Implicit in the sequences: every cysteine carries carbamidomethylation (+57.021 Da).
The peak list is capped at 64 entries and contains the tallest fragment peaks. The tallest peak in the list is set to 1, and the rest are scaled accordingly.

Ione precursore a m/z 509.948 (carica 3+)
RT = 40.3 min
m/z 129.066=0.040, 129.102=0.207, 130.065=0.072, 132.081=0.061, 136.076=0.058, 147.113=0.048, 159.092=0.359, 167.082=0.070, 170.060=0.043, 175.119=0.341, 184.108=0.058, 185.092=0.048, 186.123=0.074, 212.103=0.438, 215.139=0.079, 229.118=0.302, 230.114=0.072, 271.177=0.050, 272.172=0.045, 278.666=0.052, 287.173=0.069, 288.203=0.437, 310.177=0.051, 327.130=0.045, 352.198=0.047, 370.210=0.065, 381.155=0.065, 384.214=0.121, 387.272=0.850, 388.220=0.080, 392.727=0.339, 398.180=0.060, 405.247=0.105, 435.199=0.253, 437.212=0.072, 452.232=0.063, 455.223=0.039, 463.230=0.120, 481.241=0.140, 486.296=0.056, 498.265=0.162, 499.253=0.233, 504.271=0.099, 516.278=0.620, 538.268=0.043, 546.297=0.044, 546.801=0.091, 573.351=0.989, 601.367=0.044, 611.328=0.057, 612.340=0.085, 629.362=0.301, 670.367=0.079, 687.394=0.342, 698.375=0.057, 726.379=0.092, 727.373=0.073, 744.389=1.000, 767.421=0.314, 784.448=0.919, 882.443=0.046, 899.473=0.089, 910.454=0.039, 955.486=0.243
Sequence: KGTTQIDPNWVIR
Match confidence: 0.99
Mods: none; Molecular formula: C68H110N20O20; Calculated monoisotopic mass: 1526.8205 Da; Measured neutral mass: 1526.822 Da; Order taken from the database: K1-G2
Peak annotations: 159.09 -> imm(W), 175.12 -> y(1), 184.11 -> int PN-CO, 186.12 -> b(2), 212.10 -> int PN, 229.12 -> int ID, 230.11 -> int TQ, 271.18 -> y(2)-NH3, 278.67 -> y(4)-NH3²⁺, 287.17 -> b(3), 288.20 -> y(2), 327.13 -> int DPN, 370.21 -> b(4)-H2O, 384.21 -> y(6)-NH3²⁺, 387.27 -> y(3), 388.22 -> b(4), 392.73 -> y(6)²⁺, 398.18 -> int PNW, 498.27 -> b(5)-H2O, 499.25 -> b(5)-NH3, 504.27 -> precursor-NH3³⁺, 516.28 -> b(5), 573.35 -> y(4), 601.37 -> a(6), 612.34 -> b(6)-NH3, 629.36 -> b(6), 670.37 -> y(5)-NH3, 687.39 -> y(5), 726.38 -> b(7)-H2O, 744.39 -> b(7), 767.42 -> y(6)-NH3, 784.45 -> y(6), 882.44 -> y(7)-NH3, 899.47 -> y(7), 955.49 -> b(9)

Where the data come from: Sample from Homo sapiens. Peptide fragmentation: HCD.